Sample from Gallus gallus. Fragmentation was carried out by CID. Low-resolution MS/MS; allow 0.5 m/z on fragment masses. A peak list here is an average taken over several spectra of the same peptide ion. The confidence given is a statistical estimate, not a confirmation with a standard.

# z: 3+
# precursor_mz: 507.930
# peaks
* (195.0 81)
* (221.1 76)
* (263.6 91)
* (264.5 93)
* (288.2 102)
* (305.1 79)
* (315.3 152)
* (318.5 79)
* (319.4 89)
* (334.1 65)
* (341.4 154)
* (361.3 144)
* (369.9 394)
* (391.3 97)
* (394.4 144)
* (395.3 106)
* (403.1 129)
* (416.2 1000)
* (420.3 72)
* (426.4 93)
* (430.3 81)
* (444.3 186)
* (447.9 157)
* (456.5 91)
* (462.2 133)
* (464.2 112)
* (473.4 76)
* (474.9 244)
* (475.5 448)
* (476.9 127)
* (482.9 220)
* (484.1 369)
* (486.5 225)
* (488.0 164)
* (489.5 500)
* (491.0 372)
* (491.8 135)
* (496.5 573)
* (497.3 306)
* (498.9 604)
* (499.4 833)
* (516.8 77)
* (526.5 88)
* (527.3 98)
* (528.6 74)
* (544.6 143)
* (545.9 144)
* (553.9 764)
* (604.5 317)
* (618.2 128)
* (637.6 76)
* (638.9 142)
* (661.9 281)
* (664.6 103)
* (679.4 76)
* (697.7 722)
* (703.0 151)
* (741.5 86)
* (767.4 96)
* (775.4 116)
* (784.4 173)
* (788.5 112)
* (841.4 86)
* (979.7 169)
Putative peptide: KADQVLEGHQPSGR
Confidence in the match: high, 99%
PTMs: none; Theoretical neutral mass: 1520.7696 Da; Share of listed intensity explained: 37%; Cleavages seen: 8 of 13
What each peak is:
mz,ion
416.2,y4+
553.9,b10++
697.7,y13++
489.5,b9++
369.9,y7++
491.0,y9++
604.5,y11++
661.9,y12++
784.4,b7+
341.4,y6++
315.3,b3+
527.3,y5-NH3+
841.4,b8+